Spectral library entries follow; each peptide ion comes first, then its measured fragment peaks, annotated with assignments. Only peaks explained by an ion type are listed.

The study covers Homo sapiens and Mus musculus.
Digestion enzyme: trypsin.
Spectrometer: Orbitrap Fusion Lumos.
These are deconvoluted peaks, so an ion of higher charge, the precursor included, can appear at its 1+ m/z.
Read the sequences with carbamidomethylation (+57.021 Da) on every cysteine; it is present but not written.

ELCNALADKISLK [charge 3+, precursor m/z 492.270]
129.102 36 y1-H2O
130.086 17 y1-NH3
133.043 42 immonium C(cam)
147.113 34 y1
157.134 16 AL-CO internal
158.093 20 NA-CO internal
185.129 8 AL internal
186.088 8 NA internal
215.140 55 a2
225.124 18 b2-H2O
244.130 5 DK internal
260.199 12 y2
275.082 38 CN internal
299.171 9 NAL internal
315.168 5 ADK internal
329.220 5 y3-H2O
346.120 38 CNA internal
347.231 33 y3
385.156 16 b3-H2O
387.742 19 y7^2
428.254 7 LADK internal
459.207 5 LCNA internal
460.317 15 y4
479.804 15 y9^2
570.237 11 b5-H2O
588.411 21 y5
703.440 33 y6
756.464 5 y7-H2O
774.478 100 y7
887.562 70 y8
958.601 20 y9
1072.647 25 y10
1215.651 24 y11-NH3
1232.665 9 y11
Confidence in the match: 99%

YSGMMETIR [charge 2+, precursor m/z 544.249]
104.053 3 immonium M
136.076 94 immonium Y
158.093 2 y1-NH3
175.119 14 y1
187.144 4 TI-CO internal
215.140 5 TI internal
223.108 37 a2
233.093 7 b2-H2O
251.103 10 b2
271.178 3 y2-NH3
288.205 3 y2
290.115 19 b3-H2O
308.125 8 b3
325.171 2 y5^2
362.140 2 MET internal
372.226 3 y3-NH3
389.252 14 y3
500.282 2 y4-H2O
518.295 19 y4
649.336 47 y5
780.376 15 y6
819.385 2 y7-H2O
837.397 100 y7
906.416 9 y8-H2O
924.429 92 y8
Confidence in the match: 99%

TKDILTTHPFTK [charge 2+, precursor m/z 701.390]
129.101 100 y1-H2O
147.112 7 y1
212.138 15 b2-H2O
230.149 35 b2
245.129 11 PF internal
248.160 22 y2
345.174 41 b3
395.226 12 y3
492.279 66 y4
831.427 17 y7
944.510 22 y8
1172.625 47 y10
Confidence in the match: 99%

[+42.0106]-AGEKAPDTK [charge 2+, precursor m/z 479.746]
102.055 25 immonium E
129.102 100 y1-H2O
130.086 51 y1-NH3
147.113 66 y1
230.150 10 y2-H2O
248.161 46 y2
423.225 8 y8^2
460.243 16 y4
499.254 24 b5
531.279 11 y5
659.378 8 y6
711.332 16 b7
Confidence in the match: 99%

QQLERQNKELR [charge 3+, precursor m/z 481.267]
158.092 7 y1-NH3
175.119 42 y1
239.115 13 b2-H2O
240.098 23 b2-NH3
288.203 51 y2
353.185 7 b3-NH3
417.248 21 y3
472.275 25 y7^2
528.284 11 y8-NH3^2
536.797 27 y8^2
545.346 13 y4
569.285 9 b9-NH3^2
584.828 16 y9-NH3^2
648.858 13 y10-NH3^2
657.368 21 y10^2
1185.673 100 y9
Confidence in the match: 99%